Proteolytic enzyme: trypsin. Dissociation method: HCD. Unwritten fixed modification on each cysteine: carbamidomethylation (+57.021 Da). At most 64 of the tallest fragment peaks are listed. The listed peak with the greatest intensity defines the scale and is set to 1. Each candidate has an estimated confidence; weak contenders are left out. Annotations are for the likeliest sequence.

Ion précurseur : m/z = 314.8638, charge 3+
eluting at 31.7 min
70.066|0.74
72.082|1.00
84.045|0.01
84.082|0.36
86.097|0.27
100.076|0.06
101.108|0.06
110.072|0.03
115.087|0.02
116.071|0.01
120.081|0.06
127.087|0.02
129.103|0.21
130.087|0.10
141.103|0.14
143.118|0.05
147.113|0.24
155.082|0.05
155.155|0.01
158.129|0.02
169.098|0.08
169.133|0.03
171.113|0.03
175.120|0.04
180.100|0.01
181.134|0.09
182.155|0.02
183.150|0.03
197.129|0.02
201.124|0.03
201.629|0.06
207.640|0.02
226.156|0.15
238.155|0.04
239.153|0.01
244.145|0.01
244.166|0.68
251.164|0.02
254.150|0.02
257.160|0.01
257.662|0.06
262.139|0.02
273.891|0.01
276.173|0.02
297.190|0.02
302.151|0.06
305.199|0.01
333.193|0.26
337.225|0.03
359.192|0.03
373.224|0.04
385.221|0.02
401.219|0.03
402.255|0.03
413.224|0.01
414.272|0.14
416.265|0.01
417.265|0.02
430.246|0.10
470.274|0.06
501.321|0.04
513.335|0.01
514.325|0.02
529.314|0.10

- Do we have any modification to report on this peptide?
  No.

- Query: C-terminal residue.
  K = lysine.

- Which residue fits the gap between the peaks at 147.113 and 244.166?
  The gap is 97.053, which matches proline (P), residue mass 97.053.

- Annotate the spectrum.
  {"y1 +K": 147.113, "y2 +P": 244.166, "y4 +VA": 414.272, "y4++": 207.640, "b2 +KF": 276.173, "b3 +G": 333.193, "b4 +P": 430.246, "b5 +V": 529.314, "y1-H2O": 129.103, "y1-NH3": 130.087, "y2-H2O": 226.156, "y6-NH3++": 297.190, "b4-NH3": 413.224, "a1": 101.108, "a3": 305.199, "a5": 501.321, "GP-CO internal": 127.087, "AP-CO internal": 141.103, "VA-CO internal": 143.118, "GP internal": 155.082, "AP internal": 169.098, "PV-CO internal": 169.133, "VA internal": 171.113, "PV internal": 197.129, "GPV internal": 254.150, "FGP internal": 302.151, "FGPV internal": 401.219, "immonium P": 70.066, "immonium V": 72.082, "immonium K-NH3": 84.082, "immonium F": 120.081}

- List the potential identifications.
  {"KFGPVVAPK": "99%"}

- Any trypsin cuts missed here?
  Missed sites: 1, after K1.

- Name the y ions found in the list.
  y1, y2 and y4.

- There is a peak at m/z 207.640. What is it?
  m/z 207.640 is y4++: the last 4 residues (VAPK), charge 2+.